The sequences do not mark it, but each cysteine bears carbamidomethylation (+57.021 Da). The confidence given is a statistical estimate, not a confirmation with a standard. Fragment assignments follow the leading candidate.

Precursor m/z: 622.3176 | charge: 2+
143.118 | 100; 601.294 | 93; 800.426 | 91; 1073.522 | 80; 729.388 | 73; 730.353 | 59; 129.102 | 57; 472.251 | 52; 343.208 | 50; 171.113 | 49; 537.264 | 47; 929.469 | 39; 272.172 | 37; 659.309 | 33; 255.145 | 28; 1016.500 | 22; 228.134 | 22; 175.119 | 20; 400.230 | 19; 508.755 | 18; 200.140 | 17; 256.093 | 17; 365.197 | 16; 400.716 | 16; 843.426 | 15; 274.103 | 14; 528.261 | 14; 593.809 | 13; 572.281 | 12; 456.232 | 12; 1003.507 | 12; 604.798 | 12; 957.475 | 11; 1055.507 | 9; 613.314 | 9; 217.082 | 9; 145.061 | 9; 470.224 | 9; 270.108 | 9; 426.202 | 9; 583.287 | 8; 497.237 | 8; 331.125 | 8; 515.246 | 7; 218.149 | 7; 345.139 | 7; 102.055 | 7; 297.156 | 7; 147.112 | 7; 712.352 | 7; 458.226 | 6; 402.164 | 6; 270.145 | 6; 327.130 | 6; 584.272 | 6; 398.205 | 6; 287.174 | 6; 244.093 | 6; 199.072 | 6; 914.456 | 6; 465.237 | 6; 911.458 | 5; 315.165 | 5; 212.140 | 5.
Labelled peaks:
y1: 175.119
y2: 272.172
y3: 343.208
y4: 472.251
y5: 601.294
y6: 729.388
y6^2+: 365.197
y7: 800.426
y7^2+: 400.716
y8: 929.469
y8^2+: 465.237
y9: 1016.500
y9^2+: 508.755
y10: 1073.522
y10^2+: 537.264
y11^2+: 593.809
b2: 171.113
b3: 228.134
b4: 315.165
b6: 515.246
y2-17: 255.145
y5-18: 583.287
y5-17: 584.272
y8-18: 911.458
y8-18^2+: 456.232
y10-18: 1055.507
y10-18^2+: 528.261
b4-18: 297.156
b5-18: 426.202
b6-18: 497.237
a2: 143.118
a3: 200.140
prec-18^2+: 613.314
internal-GS: 145.061
internal-SE-18: 199.072
internal-SE: 217.082
internal-GSE-18: 256.093
internal-GSE: 274.103
internal-GSEA: 345.139
internal-EAKE: 458.226
immonium E: 102.055
Putative IDs:
* GLGSEAKEEAPR 99%
Modifications: none
Elemental formula: C51H86N16O20
Calculated monoisotopic mass: 1242.6204 Da
Precursor mass error: +0.2 ppm
Intensity explained: 77%
Observed mass: 1242.621 Da
Order not fixed by the main ion series: none

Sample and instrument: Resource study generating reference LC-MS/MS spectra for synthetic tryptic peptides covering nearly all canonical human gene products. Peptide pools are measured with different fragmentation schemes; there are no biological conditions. Recorded for this sample: run type: standard. The spectra were recorded with HCD fragmentation. Material: synthetic peptides.